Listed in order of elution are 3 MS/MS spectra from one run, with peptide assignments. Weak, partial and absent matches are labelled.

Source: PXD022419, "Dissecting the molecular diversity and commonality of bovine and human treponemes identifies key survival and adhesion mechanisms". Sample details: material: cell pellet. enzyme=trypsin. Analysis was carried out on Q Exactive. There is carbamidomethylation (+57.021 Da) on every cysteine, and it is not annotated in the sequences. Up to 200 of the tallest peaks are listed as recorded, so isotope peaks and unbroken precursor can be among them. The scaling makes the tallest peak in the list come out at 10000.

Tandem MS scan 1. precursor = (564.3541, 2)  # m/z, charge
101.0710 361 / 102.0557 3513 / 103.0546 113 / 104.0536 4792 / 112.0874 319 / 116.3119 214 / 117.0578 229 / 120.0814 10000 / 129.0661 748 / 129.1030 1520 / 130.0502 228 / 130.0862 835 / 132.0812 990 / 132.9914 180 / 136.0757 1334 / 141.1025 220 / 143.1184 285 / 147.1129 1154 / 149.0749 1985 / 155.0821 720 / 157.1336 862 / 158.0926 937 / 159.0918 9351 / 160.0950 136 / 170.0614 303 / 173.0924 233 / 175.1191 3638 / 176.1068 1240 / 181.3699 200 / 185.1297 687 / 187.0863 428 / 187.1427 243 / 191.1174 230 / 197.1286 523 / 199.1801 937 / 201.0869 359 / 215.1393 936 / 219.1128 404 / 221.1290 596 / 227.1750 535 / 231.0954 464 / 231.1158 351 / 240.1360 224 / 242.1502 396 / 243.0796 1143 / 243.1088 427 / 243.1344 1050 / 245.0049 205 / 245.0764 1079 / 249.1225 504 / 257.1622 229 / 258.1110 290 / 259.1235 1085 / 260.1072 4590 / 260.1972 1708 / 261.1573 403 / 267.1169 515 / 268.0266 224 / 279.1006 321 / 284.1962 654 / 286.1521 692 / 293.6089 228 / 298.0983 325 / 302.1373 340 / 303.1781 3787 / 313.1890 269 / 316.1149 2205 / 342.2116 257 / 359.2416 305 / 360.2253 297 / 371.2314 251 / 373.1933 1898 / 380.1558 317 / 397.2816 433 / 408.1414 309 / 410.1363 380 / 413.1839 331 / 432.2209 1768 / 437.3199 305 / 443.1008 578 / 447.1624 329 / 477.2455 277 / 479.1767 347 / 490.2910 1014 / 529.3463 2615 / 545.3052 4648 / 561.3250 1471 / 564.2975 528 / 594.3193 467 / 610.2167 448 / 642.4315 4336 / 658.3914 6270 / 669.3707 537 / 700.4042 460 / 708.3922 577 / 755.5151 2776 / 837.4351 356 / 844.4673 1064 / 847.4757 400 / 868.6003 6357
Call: MQLLLGILAR - 0.99
Precursor mass error: +3.6 ppm
Protein: ATP-dependent RNA helicase RhlB (Modular protein) (FUT82_12175, A0A0B7GRH9)
Precursor neutral mass: 1126.694 Da
Explained peaks: 175.1191 y1 +R; 359.2416 y3 +LA; 529.3463 y5 +GI; 642.4315 y6 +L; 755.5151 y7 +L; 868.6003 y8 +L; 260.1072 b2 +MQ; 373.1933 b3 +L; 158.0926 y1-NH3; 342.2116 y3-NH3; 243.0796 b2-NH3; 284.1962 internal LLG; 397.2816 internal LLLG; 101.0710 imm Q; 104.0536 imm M; 112.0874 imm R-NH3

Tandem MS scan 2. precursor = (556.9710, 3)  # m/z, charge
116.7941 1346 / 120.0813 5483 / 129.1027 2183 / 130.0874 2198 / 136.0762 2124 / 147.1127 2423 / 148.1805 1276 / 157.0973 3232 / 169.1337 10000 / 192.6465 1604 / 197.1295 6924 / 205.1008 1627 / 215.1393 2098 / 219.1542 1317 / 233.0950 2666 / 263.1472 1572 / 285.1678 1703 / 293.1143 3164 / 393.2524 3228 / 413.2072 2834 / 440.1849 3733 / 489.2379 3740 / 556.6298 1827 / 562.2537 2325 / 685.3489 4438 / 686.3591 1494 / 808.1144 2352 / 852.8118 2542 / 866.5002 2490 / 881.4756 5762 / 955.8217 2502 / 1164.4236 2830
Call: TMLDTLIPVYEFVK - 0.90
Precursor mass error: +4.0 ppm
Protein: Dihydroxyacetone kinase subunit L (dhaL, A0A0B7H270)
Precursor neutral mass: 1667.891 Da
Explained peaks: 147.1127 y1 +K; 393.2524 y3 +FV; 197.1295 y3++; 685.3489 y5 +YE; 881.4756 y7 +PV; 233.0950 b2 +TM; 562.2537 b5 +LDT; 129.1027 y1-H2O; 130.0874 y1-NH3; 205.1008 a2; 215.1393 internal TL; 293.1143 internal YE; 120.0813 imm F; 136.0762 imm Y

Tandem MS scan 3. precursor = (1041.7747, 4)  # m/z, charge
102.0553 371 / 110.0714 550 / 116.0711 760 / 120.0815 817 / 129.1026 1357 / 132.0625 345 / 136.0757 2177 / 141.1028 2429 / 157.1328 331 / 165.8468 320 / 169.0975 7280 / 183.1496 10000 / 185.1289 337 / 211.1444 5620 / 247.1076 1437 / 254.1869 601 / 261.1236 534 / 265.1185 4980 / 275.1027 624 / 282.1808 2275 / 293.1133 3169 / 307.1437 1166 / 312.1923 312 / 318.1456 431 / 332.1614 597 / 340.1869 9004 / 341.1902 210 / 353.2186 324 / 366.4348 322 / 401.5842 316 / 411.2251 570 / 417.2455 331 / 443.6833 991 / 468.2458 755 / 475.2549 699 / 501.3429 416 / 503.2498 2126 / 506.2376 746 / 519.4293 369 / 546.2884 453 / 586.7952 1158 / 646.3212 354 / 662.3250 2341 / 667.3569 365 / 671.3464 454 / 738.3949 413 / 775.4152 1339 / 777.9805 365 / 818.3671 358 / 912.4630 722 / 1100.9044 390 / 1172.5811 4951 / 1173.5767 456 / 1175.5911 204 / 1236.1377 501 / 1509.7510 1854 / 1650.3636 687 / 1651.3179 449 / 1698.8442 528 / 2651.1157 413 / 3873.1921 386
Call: EYAPIEYPAIADFDVTTALKDAAEGLNLPYHLGVAQCK - 0.60
Precursor neutral mass: 4163.070 Da
Explained peaks: 307.1437 y2 +CK; 506.2376 y4 +AQ; 662.3250 y6 +GV; 775.4152 y7 +L; 912.4630 y8 +H; 1172.5811 y10 +PY; 586.7952 y10++; 1698.8442 y15; 293.1133 b2 +EY; 129.1026 y1-H2O; 275.1027 b2-H2O; 102.0553 a1; 265.1185 a2; 282.1808 internal API; 332.1614 internal YAP; 340.1869 internal PIE; 353.2186 internal PAIA; 411.2251 internal APIE; 468.2458 internal PAIAD; 503.2498 internal PIEY; 667.3569 internal PYHLGV; 110.0714 imm H; 120.0815 imm F; 136.0757 imm Y; 341.1902 internal PIE isotope; 1173.5767 y10 isotope